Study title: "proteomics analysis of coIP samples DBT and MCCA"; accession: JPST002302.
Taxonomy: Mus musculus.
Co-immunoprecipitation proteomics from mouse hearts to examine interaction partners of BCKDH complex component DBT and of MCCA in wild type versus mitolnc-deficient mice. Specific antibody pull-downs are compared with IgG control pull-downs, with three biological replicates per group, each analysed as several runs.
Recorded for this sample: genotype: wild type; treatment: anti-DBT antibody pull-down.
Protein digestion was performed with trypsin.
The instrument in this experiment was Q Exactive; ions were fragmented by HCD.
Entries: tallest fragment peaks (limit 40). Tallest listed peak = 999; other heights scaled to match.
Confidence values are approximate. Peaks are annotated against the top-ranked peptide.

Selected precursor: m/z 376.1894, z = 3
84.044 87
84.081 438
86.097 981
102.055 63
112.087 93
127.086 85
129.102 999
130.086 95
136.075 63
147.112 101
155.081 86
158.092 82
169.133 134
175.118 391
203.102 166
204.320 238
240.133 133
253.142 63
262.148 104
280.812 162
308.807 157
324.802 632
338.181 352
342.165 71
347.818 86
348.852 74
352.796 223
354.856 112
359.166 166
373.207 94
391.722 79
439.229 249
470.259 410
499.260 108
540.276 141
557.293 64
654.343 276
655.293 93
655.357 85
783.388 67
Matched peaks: 175.118 (y(1)); 338.181 (y(2)); 439.229 (y(3)); 540.276 (y(4)); 158.092 (y(1)-NH3); 354.856 (prec-CH4SO+++); 84.081 (immonium K-NH3); 112.087 (immonium R-NH3); 136.075 (immonium Y)
Match: M[+15.9949]PVKDTTYR [99%]
Modified residues: oxidation on M1
Formula: C48H79N13O16S
Matched intensity: 24%
Cleavages seen: 4 of 8
Organism: Mus musculus